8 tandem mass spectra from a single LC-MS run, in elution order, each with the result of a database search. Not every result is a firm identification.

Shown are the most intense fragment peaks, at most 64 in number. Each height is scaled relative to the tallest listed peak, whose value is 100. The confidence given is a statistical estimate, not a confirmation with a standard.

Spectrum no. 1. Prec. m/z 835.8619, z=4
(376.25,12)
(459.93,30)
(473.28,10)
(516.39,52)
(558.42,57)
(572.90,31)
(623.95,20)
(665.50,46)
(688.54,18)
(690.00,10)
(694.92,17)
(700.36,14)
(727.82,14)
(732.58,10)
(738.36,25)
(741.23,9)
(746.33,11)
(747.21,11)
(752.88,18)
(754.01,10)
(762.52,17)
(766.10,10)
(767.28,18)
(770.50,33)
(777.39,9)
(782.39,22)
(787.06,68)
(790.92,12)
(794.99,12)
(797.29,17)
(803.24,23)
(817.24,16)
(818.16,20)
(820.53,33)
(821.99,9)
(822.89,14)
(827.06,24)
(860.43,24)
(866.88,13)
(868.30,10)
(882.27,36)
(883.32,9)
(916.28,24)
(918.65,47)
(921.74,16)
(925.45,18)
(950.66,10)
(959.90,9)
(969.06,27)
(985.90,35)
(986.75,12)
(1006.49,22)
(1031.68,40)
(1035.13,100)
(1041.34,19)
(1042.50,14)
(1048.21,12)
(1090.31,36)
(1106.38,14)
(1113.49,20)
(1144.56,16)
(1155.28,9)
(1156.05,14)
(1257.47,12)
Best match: [TMT6plex]-DGDSYDPYDFSDTEEEMPQVHT[Phospho]PK[TMT6plex]
Confidence: 99%
Measured neutral mass: 3339.418 Da
Matched peaks: y1 (376.25), y2 (473.28), y7(2+) (558.42), y8(2+) (623.95), y9(2+) (688.54), y10(2+) (752.88), b5 (767.28), b12-H2O(2+) (794.99), y18(3+) (820.53), y12(2+) (868.30), b6 (882.27), b6+i (883.32), b14(2+) (918.65), y13(2+) (925.45), y14(2+) (969.06), b16(2+) (1048.21), b17(2+) (1113.49), b9 (1257.47)

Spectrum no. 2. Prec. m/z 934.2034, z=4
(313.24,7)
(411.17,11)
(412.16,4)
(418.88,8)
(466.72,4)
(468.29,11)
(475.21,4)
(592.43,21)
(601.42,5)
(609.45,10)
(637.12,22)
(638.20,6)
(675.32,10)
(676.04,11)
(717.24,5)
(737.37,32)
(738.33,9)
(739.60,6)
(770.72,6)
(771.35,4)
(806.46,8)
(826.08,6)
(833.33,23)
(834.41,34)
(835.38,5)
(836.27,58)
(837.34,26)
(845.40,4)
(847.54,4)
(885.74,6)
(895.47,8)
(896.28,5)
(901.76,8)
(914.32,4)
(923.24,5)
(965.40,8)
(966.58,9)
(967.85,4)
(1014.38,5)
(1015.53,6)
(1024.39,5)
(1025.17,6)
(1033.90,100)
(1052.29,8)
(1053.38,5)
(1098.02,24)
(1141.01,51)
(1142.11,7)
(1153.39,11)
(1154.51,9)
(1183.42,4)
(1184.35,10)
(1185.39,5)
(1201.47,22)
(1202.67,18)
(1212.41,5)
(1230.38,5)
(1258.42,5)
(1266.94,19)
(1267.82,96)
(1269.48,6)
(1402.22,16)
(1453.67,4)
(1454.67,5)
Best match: [TMT6plex]-T[Phospho]PEPVVPTAPELQPSTSTDQPVTSEPTYQATR
Confidence: 99%
Measured neutral mass: 3732.784 Da
Matched peaks: b1 (411.17), b1+i (412.16), y4 (475.21), b3 (637.12), y12(2+) (675.32), b5 (833.33), b6-H3PO4 (834.41), b6-H3PO4+i (835.38), y7 (836.27), y7+i (837.34), b6-H2O (914.32), y8 (965.40), y19-H2O(2+) (1024.39), y19(2+) (1033.90), y9 (1052.29), y9+i (1053.38), y10 (1153.39), y10+i (1154.51), b9 (1201.47), y23(2+) (1266.94)

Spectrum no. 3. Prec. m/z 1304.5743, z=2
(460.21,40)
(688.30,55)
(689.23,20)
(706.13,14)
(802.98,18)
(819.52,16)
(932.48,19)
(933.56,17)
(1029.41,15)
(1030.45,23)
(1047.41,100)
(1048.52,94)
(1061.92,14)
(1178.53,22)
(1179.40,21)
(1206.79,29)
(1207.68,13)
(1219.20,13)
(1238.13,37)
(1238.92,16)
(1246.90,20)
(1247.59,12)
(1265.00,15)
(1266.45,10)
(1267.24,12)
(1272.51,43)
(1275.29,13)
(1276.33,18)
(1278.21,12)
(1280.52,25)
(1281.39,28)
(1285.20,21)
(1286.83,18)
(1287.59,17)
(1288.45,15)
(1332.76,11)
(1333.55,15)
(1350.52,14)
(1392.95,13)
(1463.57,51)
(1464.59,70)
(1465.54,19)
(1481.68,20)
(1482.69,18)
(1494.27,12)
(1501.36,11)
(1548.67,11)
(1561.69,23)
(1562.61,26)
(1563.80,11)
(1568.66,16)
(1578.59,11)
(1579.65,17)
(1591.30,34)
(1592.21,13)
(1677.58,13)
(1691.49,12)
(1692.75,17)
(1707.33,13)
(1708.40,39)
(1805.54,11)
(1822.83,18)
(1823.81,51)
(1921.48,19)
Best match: [TMT6plex]-SQSSSLLDMGNMS[Phospho]ASDLDVADR
Confidence: 55%
Other possibilities: [TMT6plex]-SQSSSLLDMGNMSAS[Phospho]DLDVADR, 30%
Too few site-determining ions to place the modification firmly.
Measured neutral mass: 2607.134 Da
Matched peaks (top candidate): y4 (460.21), y6 (688.30), b6 (819.52), b7 (932.48), b8-H2O (1029.41), y10-H3PO4 or b8-NH3 (1030.45), b8 (1047.41), b9 (1178.53), y14-H3PO4 (1463.57), y14 (1561.69), y14+i (1562.61), y15-H3PO4 (1578.59), b16-H3PO4 (1822.83)

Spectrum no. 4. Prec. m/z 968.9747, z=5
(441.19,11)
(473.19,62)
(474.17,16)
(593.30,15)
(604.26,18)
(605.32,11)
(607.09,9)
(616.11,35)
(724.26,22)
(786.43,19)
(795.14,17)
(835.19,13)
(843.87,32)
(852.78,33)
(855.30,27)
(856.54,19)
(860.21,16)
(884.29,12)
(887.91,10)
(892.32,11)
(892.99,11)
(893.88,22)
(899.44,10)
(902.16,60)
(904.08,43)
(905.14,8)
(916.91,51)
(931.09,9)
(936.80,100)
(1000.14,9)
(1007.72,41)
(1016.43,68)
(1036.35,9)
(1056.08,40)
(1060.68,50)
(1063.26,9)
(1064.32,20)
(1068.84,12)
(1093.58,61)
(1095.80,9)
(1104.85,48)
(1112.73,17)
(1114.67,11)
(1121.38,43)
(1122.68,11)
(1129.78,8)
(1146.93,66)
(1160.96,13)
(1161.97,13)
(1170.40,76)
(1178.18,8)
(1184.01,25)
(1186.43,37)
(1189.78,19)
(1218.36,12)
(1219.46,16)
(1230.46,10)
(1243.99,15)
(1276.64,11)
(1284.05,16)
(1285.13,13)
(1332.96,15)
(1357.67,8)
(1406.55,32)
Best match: [TMT6plex]-FSEMMNNM[Oxidation]GGDEDVDLPEVDGADDDS[Phospho]QDS[Phospho]DDEK[TMT6plex]MPDLE
Confidence: 35%
Other possibilities: [TMT6plex]-FSEMMNNMGGDEDVDLPEVDGADDDS[Phospho]QDS[Phospho]DDEK[TMT6plex]M[Oxidation]PDLE, 15%; [TMT6plex]-FSEMM[Oxidation]NNMGGDEDVDLPEVDGADDDS[Phospho]QDS[Phospho]DDEK[TMT6plex]MPDLE, 10%
Too few site-determining ions to place the modification firmly.
Measured neutral mass: 4839.837 Da
Matched peaks (top candidate): y4 (473.19), y4+i (474.17), b3 (593.30), y5 (604.26), b4 (724.26), b5 (855.30), y15(2+) or b17(2+) (1064.32), b8 (1230.46), y21(2+) or b23(2+) (1357.67)

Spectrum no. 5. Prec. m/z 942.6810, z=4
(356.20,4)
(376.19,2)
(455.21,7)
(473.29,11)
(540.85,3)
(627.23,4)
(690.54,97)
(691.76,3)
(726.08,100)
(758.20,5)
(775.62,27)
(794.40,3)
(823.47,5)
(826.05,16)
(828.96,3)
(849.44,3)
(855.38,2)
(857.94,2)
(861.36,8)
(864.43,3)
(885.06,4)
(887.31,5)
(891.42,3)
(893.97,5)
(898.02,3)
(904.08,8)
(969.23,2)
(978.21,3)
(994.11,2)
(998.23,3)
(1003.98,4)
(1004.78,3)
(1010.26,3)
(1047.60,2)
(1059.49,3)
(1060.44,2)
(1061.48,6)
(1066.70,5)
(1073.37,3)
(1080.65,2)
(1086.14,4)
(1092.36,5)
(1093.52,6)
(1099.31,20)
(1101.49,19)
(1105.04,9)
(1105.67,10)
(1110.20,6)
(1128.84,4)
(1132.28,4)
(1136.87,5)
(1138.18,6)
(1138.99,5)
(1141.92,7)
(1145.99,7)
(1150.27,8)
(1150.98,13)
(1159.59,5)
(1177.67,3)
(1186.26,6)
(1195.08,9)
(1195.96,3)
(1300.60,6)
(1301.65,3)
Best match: [Acetyl]-ALEVGDMEDGQLS[Phospho]DSDSDMTVAPSDRPLQLPK[TMT6plex]
Confidence: 85%
Other possibilities: [Acetyl]-ALEVGDMEDGQLSDS[Phospho]DSDMTVAPSDRPLQLPK[TMT6plex], 5%; [Acetyl]-ALEVGDMEDGQLSDSDS[Phospho]DMTVAPSDRPLQLPK[TMT6plex], 5%
Too few site-determining ions to place the modification firmly.
Measured neutral mass: 3766.695 Da
Matched peaks (top candidate): b3 (356.20), y1 (376.19), b4 (455.21), y2 (473.29), b6 (627.23), y10(2+) (690.54), y11(2+) (726.08), b7 (758.20), y12(2+) (775.62), y13(2+) (826.05), y21(3+) (861.36), y7 (1080.65), y18(2+) (1093.52), b22-H3PO4(2+) (1145.99), y8-H2O (1177.67), b22(2+) (1195.08), b12 (1300.60), b12+i (1301.65)

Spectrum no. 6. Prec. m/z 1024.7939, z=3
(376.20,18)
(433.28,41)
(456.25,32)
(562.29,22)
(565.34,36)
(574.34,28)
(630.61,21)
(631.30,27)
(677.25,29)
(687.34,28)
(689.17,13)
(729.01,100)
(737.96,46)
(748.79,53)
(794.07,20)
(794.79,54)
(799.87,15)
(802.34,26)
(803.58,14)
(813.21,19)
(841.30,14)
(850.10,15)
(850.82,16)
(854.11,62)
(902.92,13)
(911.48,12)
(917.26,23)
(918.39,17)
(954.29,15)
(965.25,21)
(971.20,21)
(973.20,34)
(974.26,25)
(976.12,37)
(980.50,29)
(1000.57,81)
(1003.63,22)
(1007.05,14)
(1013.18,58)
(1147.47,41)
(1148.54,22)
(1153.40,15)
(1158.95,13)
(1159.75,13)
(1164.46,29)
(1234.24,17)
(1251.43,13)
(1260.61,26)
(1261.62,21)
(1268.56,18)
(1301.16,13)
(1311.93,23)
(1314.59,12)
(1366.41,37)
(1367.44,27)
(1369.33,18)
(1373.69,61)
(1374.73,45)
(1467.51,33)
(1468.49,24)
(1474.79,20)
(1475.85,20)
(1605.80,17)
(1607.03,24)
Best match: [TMT6plex]-VSSDALDTELLTMTDMM[Oxidation]S[Phospho]EDEGK[TMT6plex]
Confidence: 70%
Other possibilities: [TMT6plex]-VSSDALDTELLTMTDM[Oxidation]MS[Phospho]EDEGK[TMT6plex], 30%
Too few site-determining ions to place the modification firmly.
Measured neutral mass: 3071.360 Da
Matched peaks (top candidate): y1 (376.20), y2 (433.28), y3 (562.29), b9(2+) (574.34), y4 (677.25), b11(2+) (687.34), b5 (689.17), b12-H2O(2+) (729.01), b12(2+) (737.96), y11(2+) (799.87), b6 (802.34), y12-H2O(2+) (841.30), y12(2+) (850.82), b14(2+) (854.11), b15(2+) (911.48), b7 (917.26), b7+i (918.39), y14-H2O(2+) (954.29), y6 (973.20), y6+i (974.26), b9 (1147.47), b9+i (1148.54), y8-H3PO4 (1153.40), y8 (1251.43), b10 (1260.61), b10+i (1261.62), y9 (1366.41), y9+i (1367.44), b11 (1373.69), b11+i (1374.73), y10 (1467.51), y10+i (1468.49), b12 (1474.79), b12+i (1475.85), b13 (1605.80)

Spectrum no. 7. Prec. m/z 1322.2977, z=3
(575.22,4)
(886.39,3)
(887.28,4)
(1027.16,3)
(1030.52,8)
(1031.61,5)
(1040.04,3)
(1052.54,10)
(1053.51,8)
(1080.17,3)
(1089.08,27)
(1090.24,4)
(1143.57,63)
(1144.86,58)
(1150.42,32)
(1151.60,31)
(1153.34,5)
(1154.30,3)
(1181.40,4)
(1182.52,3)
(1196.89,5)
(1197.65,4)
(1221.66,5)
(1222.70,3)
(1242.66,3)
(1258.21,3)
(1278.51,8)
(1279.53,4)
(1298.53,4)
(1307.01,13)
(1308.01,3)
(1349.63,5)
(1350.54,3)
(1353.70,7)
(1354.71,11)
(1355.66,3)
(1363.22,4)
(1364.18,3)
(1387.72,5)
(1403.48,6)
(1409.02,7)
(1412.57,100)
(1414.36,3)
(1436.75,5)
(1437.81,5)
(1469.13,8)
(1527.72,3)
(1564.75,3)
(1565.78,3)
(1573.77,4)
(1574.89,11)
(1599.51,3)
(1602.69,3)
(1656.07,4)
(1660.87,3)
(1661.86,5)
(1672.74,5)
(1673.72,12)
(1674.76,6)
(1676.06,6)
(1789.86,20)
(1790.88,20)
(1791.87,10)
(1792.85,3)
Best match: [TMT6plex]-EGSLGDELLPLGYSEPEQQEGASAGAPS[Phospho]PTLELASR
Confidence: 80%
Other possibilities: [TMT6plex]-EGSLGDELLPLGYSEPEQQEGASAGAPSPTLELAS[Phospho]R, 5%
Too few site-determining ions to place the modification firmly.
Measured neutral mass: 3963.871 Da
Matched peaks (top candidate): y5 (575.22), y8 (886.39), b8 (1030.52), b8+i (1031.61), y10-H3PO4 (1052.54), b9 (1143.57), y10 (1150.42), y11 (1221.66), y25(2+) (1307.01), y13 (1349.63), y13+i (1350.54), b11 (1353.70), y14 (1436.75), y14+i (1437.81), y16 (1564.75), y16+i (1565.78), b13 (1573.77), b14 (1660.87), b15 (1789.86), b15+i (1790.88)

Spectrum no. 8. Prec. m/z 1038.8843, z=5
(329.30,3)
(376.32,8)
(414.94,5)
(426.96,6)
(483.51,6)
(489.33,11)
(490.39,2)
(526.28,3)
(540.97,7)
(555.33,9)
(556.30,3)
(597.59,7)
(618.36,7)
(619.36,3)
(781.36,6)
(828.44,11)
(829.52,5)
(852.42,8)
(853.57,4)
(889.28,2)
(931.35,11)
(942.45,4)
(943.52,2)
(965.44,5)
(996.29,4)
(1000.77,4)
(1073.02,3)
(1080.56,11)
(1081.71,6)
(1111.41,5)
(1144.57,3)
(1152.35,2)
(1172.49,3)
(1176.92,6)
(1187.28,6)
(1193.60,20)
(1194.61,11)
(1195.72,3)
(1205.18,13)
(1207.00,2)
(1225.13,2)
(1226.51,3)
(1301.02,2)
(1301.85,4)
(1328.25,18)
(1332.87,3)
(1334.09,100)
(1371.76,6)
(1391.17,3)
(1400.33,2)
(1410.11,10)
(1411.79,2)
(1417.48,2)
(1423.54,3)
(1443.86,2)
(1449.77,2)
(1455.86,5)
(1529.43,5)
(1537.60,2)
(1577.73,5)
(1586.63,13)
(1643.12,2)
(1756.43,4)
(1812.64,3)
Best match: [TMT6plex]-VPEPEALDLPDDLNLDSEDK[TMT6plex]NGGEDT[Phospho]DNEEGEEENPLEIK[TMT6plex]
Confidence: 50%
Other possibilities: [TMT6plex]-VPEPEALDLPDDLNLDS[Phospho]EDK[TMT6plex]NGGEDTDNEEGEEENPLEIK[TMT6plex], 40%
Too few site-determining ions to place the modification firmly.
Measured neutral mass: 5189.385 Da
Matched peaks (top candidate): b1 (329.30), y1 (376.32), y2 (489.33), y2+i (490.39), b3 (555.33), b3+i (556.30), y3 (618.36), y3+i (619.36), b5 (781.36), y5 (828.44), y5+i (829.52), b6 (852.42), b6+i (853.57), b15(2+) (931.35), y6 (942.45), y6+i (943.52), b7 (965.44), b8 (1080.56), b8+i (1081.71), b9 (1193.60), b9+i (1194.61), y19(2+) (1207.00)

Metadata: The origin of the sample is Homo sapiens. For digestion, trypsin was used. MS/MS on Orbitrap Fusion Lumos, fragmentation by CID. Fragments were measured at unit resolution, so match them within 0.5 m/z.